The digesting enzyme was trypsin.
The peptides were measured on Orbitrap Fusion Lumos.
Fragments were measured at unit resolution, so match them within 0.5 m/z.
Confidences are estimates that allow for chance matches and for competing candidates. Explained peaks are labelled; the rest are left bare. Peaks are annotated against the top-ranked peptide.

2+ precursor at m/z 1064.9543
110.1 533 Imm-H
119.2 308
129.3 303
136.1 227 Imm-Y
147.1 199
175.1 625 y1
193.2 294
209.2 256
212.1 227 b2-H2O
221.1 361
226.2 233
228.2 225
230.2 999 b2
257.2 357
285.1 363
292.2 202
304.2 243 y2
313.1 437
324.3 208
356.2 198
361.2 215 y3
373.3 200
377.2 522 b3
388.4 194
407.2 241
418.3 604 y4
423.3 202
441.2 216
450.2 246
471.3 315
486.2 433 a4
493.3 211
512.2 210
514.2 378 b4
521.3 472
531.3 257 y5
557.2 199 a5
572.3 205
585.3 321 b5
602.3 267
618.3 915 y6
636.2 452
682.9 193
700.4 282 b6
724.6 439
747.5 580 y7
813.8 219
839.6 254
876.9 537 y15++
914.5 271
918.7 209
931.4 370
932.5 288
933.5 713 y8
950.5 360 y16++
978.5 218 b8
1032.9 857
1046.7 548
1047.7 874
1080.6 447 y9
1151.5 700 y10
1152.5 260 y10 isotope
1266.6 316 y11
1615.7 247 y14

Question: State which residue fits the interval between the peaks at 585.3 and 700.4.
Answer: The gap equals 115.1 and corresponds to aspartate (D), which has a residue mass of 115.0.

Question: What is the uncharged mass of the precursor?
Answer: That works out to 2127.894 Da: (m/z − 1.00728) × 2.

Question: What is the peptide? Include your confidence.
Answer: TQM[Oxidation]HADYDAFWESLGGER - 99%